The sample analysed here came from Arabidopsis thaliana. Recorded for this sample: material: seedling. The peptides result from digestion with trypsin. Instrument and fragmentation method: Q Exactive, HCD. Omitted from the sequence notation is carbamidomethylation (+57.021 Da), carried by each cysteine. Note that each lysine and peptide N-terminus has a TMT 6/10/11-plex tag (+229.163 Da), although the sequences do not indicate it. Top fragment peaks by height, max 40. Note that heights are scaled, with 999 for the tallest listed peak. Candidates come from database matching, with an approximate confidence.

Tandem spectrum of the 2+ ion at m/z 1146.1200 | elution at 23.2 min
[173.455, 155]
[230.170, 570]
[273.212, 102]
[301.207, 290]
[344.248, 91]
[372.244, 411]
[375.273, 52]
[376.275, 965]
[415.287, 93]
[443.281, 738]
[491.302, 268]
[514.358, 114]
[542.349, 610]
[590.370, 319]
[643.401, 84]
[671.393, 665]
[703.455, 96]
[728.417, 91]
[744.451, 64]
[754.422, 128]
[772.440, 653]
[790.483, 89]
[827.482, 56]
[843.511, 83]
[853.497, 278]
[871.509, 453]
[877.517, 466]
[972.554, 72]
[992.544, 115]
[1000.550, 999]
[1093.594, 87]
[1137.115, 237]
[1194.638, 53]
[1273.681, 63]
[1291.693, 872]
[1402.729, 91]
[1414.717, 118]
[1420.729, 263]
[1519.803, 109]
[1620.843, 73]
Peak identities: 230.170 = intact tag, 273.212 = a1, 301.207 = b1, 344.248 = a2, 372.244 = b2, 376.275 = y1, 415.287 = a3, 443.281 = b3, 491.302 = y2, 514.358 = a4, 542.349 = b4, 590.370 = y3, 643.401 = a5, 671.393 = b5, 703.455 = y4, 754.422 = b6-H2O, 772.440 = b6, 790.483 = y5, 843.511 = a7, 853.497 = b7-H2O, 871.509 = b7, 877.517 = y6, 972.554 = a8, 992.544 = y7, 1000.550 = b8, 1093.594 = y8, 1137.115 = precursor-H2O^2, 1194.638 = y9, 1273.681 = y10-H2O, 1291.693 = y10, 1402.729 = y11-H2O, 1414.717 = b12, 1420.729 = y11, 1519.803 = y12, 1620.843 = y13
ID: AAAVETVEPTTDSSIVDK
Confidence: 0.99
Runners-up: none close
Mods: only the fixed ones | Chemical formula: C93[13C]8H169N21[15N]2O36 | Calculated mass: 2290.2310 Da | Mass error: -2.4 ppm | Matched intensity: 96% | Cleavages seen: 17 of 17 | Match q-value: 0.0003 | Order taken from the database: none